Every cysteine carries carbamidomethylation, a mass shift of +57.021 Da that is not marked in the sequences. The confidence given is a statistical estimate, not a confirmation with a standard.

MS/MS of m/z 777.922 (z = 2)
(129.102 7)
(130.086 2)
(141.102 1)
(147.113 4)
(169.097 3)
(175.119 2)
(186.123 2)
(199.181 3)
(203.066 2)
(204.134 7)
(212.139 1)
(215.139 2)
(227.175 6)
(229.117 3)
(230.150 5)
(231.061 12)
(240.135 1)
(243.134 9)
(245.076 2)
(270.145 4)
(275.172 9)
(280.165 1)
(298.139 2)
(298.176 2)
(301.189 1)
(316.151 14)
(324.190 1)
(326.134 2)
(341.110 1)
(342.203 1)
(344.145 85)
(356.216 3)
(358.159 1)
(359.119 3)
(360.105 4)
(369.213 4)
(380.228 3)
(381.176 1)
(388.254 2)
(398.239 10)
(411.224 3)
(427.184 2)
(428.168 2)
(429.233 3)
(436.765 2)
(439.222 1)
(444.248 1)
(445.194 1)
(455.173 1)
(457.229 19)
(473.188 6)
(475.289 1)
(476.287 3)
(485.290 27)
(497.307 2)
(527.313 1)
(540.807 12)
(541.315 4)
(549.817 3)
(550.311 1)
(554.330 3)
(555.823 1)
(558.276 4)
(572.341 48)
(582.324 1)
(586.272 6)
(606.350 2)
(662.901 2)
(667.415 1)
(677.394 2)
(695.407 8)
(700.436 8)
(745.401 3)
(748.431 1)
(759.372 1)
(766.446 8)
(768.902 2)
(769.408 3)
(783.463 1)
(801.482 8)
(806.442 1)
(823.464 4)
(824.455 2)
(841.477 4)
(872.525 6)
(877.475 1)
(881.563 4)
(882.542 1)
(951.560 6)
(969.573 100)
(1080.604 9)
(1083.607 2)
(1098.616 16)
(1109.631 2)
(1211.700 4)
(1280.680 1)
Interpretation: DDLLEPATKPSIAGK (high)
PTMs: none
Chemical formula: C68H115N17O24
Calculated mass: 1553.8301 Da
Precursor neutral mass: 1553.829 Da
Order taken from the database: none
What each peak is: 969.573 y10; 344.145 b3; 572.341 y6; 485.290 y10^2; 457.229 b4; 1098.616 y11; 316.151 a3; 540.807 y11-18^2; 231.061 b2; 398.239 int(PATK); 1080.604 y11-18; 243.134 int(LE); 275.172 y3; 801.482 y8; 700.436 y7; 204.134 y2; 129.102 y1-18; 872.525 y9; 951.560 y10-18; 227.175 int(LL); 586.272 b5; 230.150 int(TK); 147.113 y1; 1211.700 y12; 270.145 int(PAT); 369.213 int(PSIA); 558.276 a5; 429.233 a4; 199.181 int(LL-28); 554.330 y6-18; 476.287 y10-18^2; 356.216 int(LLE); 411.224 int(LEPA); 169.097 int(PA); 229.117 int(DL); 769.408 parent-17^2; 549.817 y11^2; 298.139 int(EPA); 298.176 int(PSI); 215.139 int(LE-28); 186.123 y2-18; 662.901 y13^2; 606.350 y12^2; 130.086 y1-17; 203.066 a2; 388.254 y4; 436.765 y9^2; 326.134 b3-18; 582.324 int(PATKPS); 342.203 int(DLL); 212.139 int(TK-18); 280.165 int(PSI-18); 141.102 int(PA-28); 475.289 y5; 301.189 int(ATK); 439.222 b4-18; 1280.680 b12

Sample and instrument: Conditions of this sample: run type: standard. Fragmentation used: HCD. Sample: chemically synthesised peptides.